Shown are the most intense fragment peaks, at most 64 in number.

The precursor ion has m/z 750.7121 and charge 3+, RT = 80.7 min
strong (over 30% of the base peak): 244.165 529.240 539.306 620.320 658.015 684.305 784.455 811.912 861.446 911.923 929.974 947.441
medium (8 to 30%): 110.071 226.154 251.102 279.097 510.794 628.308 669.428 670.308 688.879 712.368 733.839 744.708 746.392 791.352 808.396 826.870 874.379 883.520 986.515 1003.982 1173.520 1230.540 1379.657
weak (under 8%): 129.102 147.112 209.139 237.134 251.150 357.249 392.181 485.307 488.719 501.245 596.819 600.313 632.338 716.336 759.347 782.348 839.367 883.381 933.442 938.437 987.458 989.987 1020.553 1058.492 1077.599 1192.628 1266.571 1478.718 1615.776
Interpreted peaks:
147.112	y1 +K
244.165	y2 +P
357.249	y3 +L
485.307	y5 +GA
669.428	y7 +AL
784.455	y8 +D
883.520	y9 +V
510.794	y10(2+) +H
1077.599	y11 +G
539.306	y11(2+)
1192.628	y12 +D
596.819	y12(2+)
632.338	y13(2+) +A
688.879	y14(2+) +L
746.392	y15(2+) +D
811.912	y16(2+) +M
861.446	y17(2+) +V
929.974	y18(2+) +H
620.320	y18(3+)
986.515	y19(2+) +I
658.015	y19(3+)
712.368	y20(3+) +Y
279.097	b2 +DY
392.181	b3 +I
529.240	b4 +H
628.308	b5 +V
759.347	b6 +M
874.379	b7 +D
987.458	b8 +L
1058.492	b9 +A
1173.520	b10 +D
1230.540	b11 +G
684.305	b12(2+) +H
733.839	b13(2+) +V
791.352	b14(2+) +D
826.870	b15(2+) +A
911.923	b17(2+) +LG
947.441	b18(2+) +A
1003.982	b19(2+) +L
129.102	y1-H2O
226.154	y2-H2O
782.348	b14-H2O(2+)
938.437	b18-H2O(2+)
251.102	a2
501.245	a4
600.313	a5
744.708	precursor-H2O(3+)
209.139	int. HV-CO
237.134	int. HV
251.150	int. IH
110.071	imm(H)
Best match: DYIHVMDLADGHVDALGALPK
P(correct): 99%
Other candidates: none
Modifications: none
Elemental formula: C100H156N26O31S
Theoretical neutral mass: 2249.1151 Da
Precursor mass error: -0.3 ppm
Intensity explained: 92%
Backbone bonds with an ion: 20 of 20
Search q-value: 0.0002
Stretches of unproven order: none

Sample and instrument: Organisms in this study: Yarrowia lipolytica and Rhodotorula toruloides. The study tests whether lipid accumulation in nitrogen- or phosphorus-limited oleaginous yeasts comes from higher lipid biosynthetic flux or from less dilution by growth, using 13C-glucose tracing and quantitative proteomics in Rhodotorula toruloides and Yarrowia lipolytica. These runs are label-free, absolute-quantification proteomics of R. toruloides lysate spiked with the UPS2 standard and fractionated by reverse-phase HPLC. Sample conditions: strain: IFO0880; material: cells; method: label-free data-dependent acquisition, Orbitrap Fusion Lumos. The digest was prepared with trypsin. Tandem mass spectra were obtained by HCD.